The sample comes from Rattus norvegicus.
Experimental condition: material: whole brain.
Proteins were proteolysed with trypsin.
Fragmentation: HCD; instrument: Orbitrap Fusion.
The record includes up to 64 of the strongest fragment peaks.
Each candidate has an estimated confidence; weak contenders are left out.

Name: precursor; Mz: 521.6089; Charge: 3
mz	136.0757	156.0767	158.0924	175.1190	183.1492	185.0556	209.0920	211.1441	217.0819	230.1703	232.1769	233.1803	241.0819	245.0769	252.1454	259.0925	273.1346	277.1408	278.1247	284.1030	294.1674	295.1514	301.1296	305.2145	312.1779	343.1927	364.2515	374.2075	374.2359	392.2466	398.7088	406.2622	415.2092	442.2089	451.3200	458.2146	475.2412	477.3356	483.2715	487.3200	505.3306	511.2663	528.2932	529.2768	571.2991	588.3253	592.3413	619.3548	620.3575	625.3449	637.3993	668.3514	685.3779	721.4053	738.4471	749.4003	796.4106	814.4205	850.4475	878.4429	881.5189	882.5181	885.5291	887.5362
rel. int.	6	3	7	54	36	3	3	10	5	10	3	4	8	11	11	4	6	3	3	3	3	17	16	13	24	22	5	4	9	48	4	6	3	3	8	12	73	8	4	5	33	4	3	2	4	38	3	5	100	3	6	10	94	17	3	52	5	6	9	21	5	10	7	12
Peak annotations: 136.0757 Y immonium, 158.0924 y1-NH3, 175.1190 y1, 183.1492 int PI-CO, 211.1441 int PI, 217.0819 int DE-CO, 241.0819 int EE-H2O, 245.0769 int DE, 259.0925 int EE, 273.1346 int YH-CO, 294.1674 y2-H2O, 295.1514 y2-NH3, 301.1296 int YH, 305.2145 cleaved tag, 312.1779 y2, 343.1927 y5^2, 364.2515 a1, 374.2075 int PIY, 392.2466 b1, 398.7088 y6-H2O^2, 458.2146 y3-NH3, 475.2412 y3, 477.3356 a2, 487.3200 b2-H2O, 505.3306 b2, 511.2663 int PIYH, 571.2991 y4-NH3, 588.3253 y4, 620.3575 b3, 668.3514 y5-NH3, 685.3779 y5, 721.4053 a4, 749.4003 b4, 796.4106 y6-H2O, 814.4205 y6, 850.4475 a5, 878.4429 b5
Suggested sequence: [TMTpro]-SLDEEPIYHR, high, 99%
Calculated mass: 1561.8061 Da; Mass error: -0.8 ppm; Share of listed intensity explained: 85%; Bonds covered: 9 of 9; Protein's organism: Rattus norvegicus